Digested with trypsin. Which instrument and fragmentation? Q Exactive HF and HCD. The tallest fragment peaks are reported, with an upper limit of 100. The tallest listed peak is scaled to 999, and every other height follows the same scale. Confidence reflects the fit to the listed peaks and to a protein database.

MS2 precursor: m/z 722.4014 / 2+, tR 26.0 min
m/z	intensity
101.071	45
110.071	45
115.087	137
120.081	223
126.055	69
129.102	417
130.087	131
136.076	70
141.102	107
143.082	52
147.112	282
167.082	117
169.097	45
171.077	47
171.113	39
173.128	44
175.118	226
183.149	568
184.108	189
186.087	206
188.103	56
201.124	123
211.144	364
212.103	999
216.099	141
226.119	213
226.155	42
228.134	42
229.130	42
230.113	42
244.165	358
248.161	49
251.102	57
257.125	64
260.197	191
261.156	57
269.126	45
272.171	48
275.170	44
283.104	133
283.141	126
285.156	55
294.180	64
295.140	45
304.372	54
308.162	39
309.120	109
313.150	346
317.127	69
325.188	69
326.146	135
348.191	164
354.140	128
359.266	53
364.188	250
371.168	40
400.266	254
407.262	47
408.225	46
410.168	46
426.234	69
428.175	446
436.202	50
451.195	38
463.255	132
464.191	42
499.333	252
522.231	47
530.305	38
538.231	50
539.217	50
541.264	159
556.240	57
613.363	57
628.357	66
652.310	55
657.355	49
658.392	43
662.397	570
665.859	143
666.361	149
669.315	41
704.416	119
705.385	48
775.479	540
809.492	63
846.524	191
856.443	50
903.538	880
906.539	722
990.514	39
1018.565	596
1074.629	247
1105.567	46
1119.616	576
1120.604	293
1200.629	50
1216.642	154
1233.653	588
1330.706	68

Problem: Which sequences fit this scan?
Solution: LPNTDGALYVRPK, 0.99

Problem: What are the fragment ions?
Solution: {"PN internal": 212.103, "y8": 903.538, "y9": 1018.565, "y11": 1233.653, "y10": 1119.616, "y5": 662.397, "a2": 183.149, "y6": 775.479, "PNTD internal": 428.175, "y1-18": 129.102, "b2": 211.144, "y2": 244.165, "PNT internal": 313.150, "y1": 147.112, "y3": 400.266, "y4": 499.333, "y7": 846.524, "PN-28 internal": 184.108, "ALY internal": 348.191, "b5": 541.264, "y11-17": 1216.642, "y12(2+) iso1": 666.361, "y12(2+)": 665.859, "NT internal": 216.099, "y1-17": 130.087, "immonium Y": 136.076, "b4": 426.234, "b3": 325.188, "y12": 1330.706, "NT-28 internal": 188.103, "b11": 1200.629, "b4-18": 408.225, "PNT-18 internal": 295.140, "y2-18": 226.155, "b7": 669.315, "b3-17": 308.162}

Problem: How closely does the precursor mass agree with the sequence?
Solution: The theoretical m/z is 722.4014, which gives an error of +0.1 ppm.

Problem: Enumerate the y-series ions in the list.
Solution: y1, y2, y3, y4, y5, y6, y7, y8, y9, y10, y11 and y12.